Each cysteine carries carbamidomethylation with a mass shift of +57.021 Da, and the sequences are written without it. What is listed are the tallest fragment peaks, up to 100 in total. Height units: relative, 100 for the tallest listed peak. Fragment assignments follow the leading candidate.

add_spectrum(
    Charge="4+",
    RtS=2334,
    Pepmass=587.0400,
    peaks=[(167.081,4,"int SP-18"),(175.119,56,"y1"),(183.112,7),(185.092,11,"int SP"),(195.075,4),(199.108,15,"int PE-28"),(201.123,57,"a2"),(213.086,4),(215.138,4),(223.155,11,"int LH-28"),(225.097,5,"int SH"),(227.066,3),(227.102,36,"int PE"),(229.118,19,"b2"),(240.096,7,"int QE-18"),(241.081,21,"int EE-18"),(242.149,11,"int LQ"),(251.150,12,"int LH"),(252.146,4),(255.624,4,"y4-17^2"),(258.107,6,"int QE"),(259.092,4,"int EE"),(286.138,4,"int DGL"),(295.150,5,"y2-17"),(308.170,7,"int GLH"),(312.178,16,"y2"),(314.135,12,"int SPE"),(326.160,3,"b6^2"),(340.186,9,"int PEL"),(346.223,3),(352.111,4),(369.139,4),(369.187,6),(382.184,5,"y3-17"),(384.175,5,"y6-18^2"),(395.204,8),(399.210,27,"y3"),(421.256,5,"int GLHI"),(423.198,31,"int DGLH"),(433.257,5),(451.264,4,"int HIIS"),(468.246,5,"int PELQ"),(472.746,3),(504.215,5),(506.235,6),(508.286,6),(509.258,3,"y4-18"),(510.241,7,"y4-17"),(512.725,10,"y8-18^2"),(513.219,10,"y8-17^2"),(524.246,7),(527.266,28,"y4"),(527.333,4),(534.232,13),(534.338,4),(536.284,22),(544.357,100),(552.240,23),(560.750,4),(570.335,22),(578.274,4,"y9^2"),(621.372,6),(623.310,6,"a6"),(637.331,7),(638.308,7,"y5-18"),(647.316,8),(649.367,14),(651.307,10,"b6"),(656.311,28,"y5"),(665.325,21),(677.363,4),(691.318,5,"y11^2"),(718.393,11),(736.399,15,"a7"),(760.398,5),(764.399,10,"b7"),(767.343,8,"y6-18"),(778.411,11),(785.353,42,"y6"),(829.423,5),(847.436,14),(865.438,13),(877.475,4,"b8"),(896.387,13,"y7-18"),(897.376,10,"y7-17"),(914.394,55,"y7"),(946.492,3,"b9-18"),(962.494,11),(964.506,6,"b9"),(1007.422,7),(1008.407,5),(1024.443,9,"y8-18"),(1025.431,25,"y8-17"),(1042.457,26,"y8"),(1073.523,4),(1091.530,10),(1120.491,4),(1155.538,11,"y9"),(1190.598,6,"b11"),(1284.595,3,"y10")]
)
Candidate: VEDGLHIISPELQEEEQSHR
Confidence: near certain, 99%
Modified residues: none; Share of listed intensity explained: 64%; Bond coverage: 15 of 19; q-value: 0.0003; Precursor neutral mass: 2344.131 Da

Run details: Proteolysis was carried out with trypsin. The data were collected using HCD fragmentation.